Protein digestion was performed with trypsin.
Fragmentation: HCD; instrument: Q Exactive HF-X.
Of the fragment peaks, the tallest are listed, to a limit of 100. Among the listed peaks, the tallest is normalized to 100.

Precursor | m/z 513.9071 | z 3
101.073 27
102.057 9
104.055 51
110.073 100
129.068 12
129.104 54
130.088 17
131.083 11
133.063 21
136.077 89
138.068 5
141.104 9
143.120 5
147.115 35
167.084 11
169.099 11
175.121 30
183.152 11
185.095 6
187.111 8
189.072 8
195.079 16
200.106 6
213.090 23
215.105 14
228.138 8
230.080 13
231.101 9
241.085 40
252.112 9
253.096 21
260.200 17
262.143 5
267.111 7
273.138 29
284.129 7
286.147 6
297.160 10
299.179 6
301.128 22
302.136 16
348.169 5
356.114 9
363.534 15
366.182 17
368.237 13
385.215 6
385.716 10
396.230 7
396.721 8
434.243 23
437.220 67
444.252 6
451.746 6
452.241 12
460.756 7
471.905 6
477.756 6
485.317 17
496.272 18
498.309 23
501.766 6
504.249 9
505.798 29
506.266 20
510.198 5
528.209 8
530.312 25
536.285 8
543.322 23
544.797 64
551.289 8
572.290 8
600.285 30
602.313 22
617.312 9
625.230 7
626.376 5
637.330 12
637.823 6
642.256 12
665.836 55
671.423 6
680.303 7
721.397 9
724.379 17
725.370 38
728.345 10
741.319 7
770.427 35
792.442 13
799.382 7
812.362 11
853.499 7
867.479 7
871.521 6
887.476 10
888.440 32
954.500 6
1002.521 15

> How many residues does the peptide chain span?
13 residues long.

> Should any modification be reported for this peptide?
The answer is no.

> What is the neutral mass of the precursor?
The neutral mass is 1538.699 Da, from (m/z − 1.00728) × 3.

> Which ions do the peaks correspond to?
101.073 is imm. Q, 102.057 is imm. E, 110.073 is imm. H, 133.063 is y1, 136.077 is imm. Y, 253.096 is b2, 348.169 is b3-H2O, 366.182 is b3, 437.220 is b4, 510.198 is y4-H2O, 528.209 is y4, 572.290 is a5, 600.285 is b5, 625.230 is y5-NH3, 642.256 is y5, 728.345 is b6, 741.319 is y6, 799.382 is b7, 812.362 is y7

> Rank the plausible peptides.
HDIAYQAVNHEEN
ID confidence: 99%

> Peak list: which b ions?
b2, b3, b4, b5, b6 and b7.